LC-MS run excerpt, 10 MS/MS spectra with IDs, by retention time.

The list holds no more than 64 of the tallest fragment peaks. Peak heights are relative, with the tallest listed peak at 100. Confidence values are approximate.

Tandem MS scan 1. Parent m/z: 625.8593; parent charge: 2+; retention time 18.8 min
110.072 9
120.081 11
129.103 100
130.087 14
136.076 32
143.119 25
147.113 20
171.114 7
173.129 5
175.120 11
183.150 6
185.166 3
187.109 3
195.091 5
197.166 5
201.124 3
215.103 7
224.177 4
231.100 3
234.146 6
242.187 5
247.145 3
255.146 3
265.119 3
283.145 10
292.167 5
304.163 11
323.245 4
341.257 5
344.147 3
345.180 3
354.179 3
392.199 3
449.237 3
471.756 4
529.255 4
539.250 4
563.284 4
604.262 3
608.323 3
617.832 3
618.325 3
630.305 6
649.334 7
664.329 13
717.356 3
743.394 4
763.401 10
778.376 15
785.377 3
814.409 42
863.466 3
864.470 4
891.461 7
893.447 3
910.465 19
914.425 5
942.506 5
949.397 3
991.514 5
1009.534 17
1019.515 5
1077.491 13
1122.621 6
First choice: KLVFVTNNSTK - near certain, 99%
Ions assigned: 120.081 (imm F) | 129.103 (y1-18) | 130.087 (y1-17) | 147.113 (y1) | 224.177 (b2-18) | 242.187 (b2) | 323.245 (b3-18) | 341.257 (b3) | 449.237 (y4) | 563.284 (y5) | 664.329 (y6) | 763.401 (y7) | 893.447 (y8-17) | 910.465 (y8) | 1009.534 (y9) | 1122.621 (y10)
Likely co-fragmented peptide: RLTYDEIQSK, 2+, precursor 626.83. Ions: 234.146 (y2) | 649.334 (b5) | 778.376 (b6) | 891.461 (b7) | 1019.515 (b8)

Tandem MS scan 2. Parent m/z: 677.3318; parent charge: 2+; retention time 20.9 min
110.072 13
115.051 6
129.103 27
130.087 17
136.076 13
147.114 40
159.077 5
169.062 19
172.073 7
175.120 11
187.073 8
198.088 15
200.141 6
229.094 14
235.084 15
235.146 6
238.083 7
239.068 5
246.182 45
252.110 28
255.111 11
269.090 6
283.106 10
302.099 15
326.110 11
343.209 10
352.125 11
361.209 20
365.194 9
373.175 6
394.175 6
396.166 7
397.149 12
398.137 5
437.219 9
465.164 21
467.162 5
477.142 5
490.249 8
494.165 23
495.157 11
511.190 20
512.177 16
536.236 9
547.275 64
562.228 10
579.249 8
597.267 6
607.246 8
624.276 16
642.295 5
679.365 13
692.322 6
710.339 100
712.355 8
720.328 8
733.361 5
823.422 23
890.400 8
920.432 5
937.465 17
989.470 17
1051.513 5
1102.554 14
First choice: NHIVTDWDTPR - very likely, 90%
Ions assigned: 110.072 (imm H) | 175.120 (y1) | 235.084 (b2-17) | 252.110 (b2) | 365.194 (b3) | 890.400 (y7) | 989.470 (y8) | 1102.554 (y9)

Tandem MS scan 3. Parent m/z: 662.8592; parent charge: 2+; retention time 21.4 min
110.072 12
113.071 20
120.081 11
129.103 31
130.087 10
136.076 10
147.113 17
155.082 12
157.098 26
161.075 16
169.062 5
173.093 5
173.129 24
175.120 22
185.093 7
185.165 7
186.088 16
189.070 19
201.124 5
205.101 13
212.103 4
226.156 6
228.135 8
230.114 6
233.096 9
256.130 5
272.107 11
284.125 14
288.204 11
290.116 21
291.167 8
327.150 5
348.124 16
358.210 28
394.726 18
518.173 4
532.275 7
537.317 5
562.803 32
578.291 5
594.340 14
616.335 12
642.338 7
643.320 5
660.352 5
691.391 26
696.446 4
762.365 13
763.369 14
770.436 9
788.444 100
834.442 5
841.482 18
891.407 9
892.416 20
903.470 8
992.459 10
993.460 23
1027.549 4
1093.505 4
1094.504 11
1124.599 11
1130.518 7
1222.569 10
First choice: SIPGEPKPLDGSK - near certain, 99%
Ions assigned: 129.103 (y1-18) | 130.087 (y1-17) | 147.113 (y1) | 173.129 (a2) | 201.124 (b2) | 284.125 (internal PGE) | 291.167 (y3) | 562.803 (y11^2+) | 616.335 (y6) | 841.482 (y8) | 1027.549 (y10) | 1124.599 (y11)
Likely co-fragmented peptide: GMTMDPPGPHGVK, 2+, precursor 662.31. Ions: 189.070 (b2) | 290.116 (b3) | 537.317 (y5) | 594.340 (y6) | 691.391 (y7) | 788.444 (y8) | 903.470 (y9)

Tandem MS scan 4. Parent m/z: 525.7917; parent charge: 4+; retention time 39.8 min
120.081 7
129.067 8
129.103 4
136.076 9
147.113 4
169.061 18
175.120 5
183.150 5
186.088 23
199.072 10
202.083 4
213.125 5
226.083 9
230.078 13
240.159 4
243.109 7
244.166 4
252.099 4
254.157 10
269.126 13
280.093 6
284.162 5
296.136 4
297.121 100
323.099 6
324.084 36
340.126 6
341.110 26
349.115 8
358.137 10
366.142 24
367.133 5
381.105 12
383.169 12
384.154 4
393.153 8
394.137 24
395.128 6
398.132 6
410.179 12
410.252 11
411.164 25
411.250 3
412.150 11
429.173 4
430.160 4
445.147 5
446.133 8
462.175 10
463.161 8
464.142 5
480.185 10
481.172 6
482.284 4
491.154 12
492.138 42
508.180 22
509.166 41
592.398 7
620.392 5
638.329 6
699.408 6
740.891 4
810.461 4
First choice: GRPVPIPGSGMQLTNIAHVR - very likely, 90%
Ions assigned: 175.120 (y1) | 254.157 (b5^2+) | 410.252 (b4) | 411.250 (y3) | 482.284 (y4) | 592.398 (a6) | 620.392 (b6) | 740.891 (y14^2+) | 810.461 (y7)

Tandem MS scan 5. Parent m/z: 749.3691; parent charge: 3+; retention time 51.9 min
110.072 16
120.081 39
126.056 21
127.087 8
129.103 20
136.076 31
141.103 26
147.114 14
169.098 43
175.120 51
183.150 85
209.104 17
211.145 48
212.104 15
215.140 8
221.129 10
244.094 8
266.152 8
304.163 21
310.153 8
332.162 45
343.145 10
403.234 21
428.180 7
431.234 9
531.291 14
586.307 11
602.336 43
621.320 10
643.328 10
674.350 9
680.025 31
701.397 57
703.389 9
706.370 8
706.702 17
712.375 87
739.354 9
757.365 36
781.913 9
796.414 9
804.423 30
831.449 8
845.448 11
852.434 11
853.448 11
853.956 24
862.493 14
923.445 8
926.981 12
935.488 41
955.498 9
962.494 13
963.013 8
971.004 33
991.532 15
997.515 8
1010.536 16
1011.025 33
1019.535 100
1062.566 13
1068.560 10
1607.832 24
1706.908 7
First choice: AHTYLGNPSNEAEIFPNMLK - near certain, 99%
Ions assigned: 110.072 (imm H) | 120.081 (imm F) | 129.103 (y1-18) | 136.076 (imm Y) | 147.114 (y1) | 209.104 (b2) | 310.153 (b3) | 343.145 (internal PNM) | 428.180 (internal PSNE) | 586.307 (b5) | 602.336 (y5) | 643.328 (b6) | 739.354 (b7-18) | 757.365 (b7) | 862.493 (y7) | 923.445 (b9-18) | 991.532 (y8) | 1062.566 (y9)

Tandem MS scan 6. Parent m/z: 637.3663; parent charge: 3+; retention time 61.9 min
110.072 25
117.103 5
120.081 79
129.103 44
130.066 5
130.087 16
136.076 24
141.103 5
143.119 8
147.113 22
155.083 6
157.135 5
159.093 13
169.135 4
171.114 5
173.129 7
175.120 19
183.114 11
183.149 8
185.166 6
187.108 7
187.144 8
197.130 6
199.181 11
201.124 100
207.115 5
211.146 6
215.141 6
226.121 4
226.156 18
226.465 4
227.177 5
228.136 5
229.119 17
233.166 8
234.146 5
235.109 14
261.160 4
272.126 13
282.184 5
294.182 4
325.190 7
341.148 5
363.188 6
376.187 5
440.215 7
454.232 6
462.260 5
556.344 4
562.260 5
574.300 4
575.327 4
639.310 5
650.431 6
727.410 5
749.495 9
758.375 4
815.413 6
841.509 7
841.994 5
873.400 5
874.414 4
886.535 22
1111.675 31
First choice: DLDGVVSIPKPTILVSEK - very likely, 90%
Ions assigned: 129.103 (y1-18) | 130.066 (y2-17^2+) | 130.087 (y1-17) | 147.113 (y1) | 201.124 (a2) | 229.119 (b2) | 272.126 (internal DGV) | 363.188 (y3) | 462.260 (y4) | 556.344 (y10^2+) | 886.535 (y8) | 1111.675 (y10)

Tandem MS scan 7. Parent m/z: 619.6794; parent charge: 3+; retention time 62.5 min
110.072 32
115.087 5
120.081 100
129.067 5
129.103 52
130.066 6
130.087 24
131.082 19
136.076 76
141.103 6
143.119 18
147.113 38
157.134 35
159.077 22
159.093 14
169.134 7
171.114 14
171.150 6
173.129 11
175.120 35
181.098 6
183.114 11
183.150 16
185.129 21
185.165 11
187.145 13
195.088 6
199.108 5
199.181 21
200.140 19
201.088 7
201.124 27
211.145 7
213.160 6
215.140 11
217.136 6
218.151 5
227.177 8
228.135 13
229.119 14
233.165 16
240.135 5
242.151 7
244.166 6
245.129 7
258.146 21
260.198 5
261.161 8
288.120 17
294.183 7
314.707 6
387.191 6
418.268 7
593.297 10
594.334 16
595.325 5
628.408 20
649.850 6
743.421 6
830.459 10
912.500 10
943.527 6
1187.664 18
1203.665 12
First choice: LASGLVEPFISHLQFAK - near certain, 99%
Ions assigned: 110.072 (imm H) | 120.081 (imm F) | 129.103 (y1-18) | 130.087 (y1-17) | 147.113 (y1) | 157.134 (a2) | 183.114 (y3^2+) | 185.129 (b2) | 200.140 (y2-18) | 201.124 (y2-17) | 218.151 (y2) | 240.135 (internal SGL-18) | 244.166 (a3) | 258.146 (internal SGL) | 594.334 (y10^2+) | 649.850 (y11-18^2+) | 743.421 (y6) | 830.459 (y7) | 1187.664 (y10)

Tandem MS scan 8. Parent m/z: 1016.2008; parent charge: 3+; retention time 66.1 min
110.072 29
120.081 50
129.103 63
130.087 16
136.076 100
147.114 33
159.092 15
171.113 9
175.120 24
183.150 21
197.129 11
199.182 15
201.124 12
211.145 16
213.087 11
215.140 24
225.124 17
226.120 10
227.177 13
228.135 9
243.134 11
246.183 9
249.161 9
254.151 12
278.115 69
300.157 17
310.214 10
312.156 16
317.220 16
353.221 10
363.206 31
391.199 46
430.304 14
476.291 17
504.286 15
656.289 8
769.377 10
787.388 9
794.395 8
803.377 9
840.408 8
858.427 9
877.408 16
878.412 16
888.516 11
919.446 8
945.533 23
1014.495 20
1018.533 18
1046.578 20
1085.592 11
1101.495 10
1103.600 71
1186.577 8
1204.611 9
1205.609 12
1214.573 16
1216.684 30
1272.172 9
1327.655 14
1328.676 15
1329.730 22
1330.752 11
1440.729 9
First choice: GGYILSDNSSGNKPDVILIGTGSELEIAVK - very likely, 90%
Ions assigned: 129.103 (y1-18) | 130.087 (y1-17) | 136.076 (imm Y) | 147.114 (y1) | 246.183 (y2) | 278.115 (b3) | 312.156 (internal PDV) | 317.220 (y3) | 363.206 (a4) | 391.199 (b4) | 430.304 (y4) | 476.291 (a5) | 504.286 (b5) | 888.516 (y8) | 945.533 (y9) | 1046.578 (y10) | 1085.592 (y11-18) | 1103.600 (y11) | 1216.684 (y12) | 1272.172 (y25^2+)

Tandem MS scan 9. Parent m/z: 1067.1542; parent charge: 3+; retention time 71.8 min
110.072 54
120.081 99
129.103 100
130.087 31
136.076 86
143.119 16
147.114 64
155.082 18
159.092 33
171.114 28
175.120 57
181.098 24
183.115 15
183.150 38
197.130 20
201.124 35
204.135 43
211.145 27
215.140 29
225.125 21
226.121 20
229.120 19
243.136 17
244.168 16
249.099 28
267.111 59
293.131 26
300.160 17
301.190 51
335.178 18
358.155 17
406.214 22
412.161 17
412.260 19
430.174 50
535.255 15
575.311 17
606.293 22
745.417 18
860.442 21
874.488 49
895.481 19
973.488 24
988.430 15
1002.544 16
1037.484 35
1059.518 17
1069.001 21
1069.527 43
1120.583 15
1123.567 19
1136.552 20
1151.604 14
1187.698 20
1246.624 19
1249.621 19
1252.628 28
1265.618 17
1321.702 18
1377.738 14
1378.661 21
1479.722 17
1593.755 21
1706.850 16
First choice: EVEDSELADVAAVSAGNNYEVGNM(+15.99)IAEAMGK - very likely, 90%
Ions assigned: 129.103 (y1-18) | 130.087 (y1-17) | 136.076 (imm Y) | 147.114 (y1) | 201.124 (a2) | 204.135 (y2) | 229.120 (b2) | 300.160 (internal LAD) | 335.178 (y3) | 406.214 (y4) | 535.255 (y5) | 606.293 (y6) | 973.488 (y10-64) | 988.430 (b9) | 1037.484 (y10) | 1136.552 (y11)

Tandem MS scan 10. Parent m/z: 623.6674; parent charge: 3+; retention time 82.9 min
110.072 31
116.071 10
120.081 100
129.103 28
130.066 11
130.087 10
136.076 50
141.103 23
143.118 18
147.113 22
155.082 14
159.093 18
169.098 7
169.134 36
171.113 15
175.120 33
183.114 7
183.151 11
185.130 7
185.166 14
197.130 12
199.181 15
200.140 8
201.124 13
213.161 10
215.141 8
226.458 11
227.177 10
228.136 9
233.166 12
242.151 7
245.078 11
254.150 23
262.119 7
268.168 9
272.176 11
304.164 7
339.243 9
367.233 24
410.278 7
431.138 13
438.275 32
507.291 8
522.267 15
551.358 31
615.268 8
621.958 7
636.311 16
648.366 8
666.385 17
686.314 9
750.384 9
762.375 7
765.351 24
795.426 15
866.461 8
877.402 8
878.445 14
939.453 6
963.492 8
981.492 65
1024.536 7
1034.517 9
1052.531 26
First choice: ILFNLYNLLENPYSR - very likely, 90%
Ions assigned: 120.081 (imm F) | 136.076 (imm Y) | 175.120 (y1) | 199.181 (a2) | 227.177 (b2) | 522.267 (y4) | 636.311 (y5) | 765.351 (y6) | 878.445 (y7)

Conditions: Enzyme used for proteolysis: trypsin. Fragmentation mode: HCD.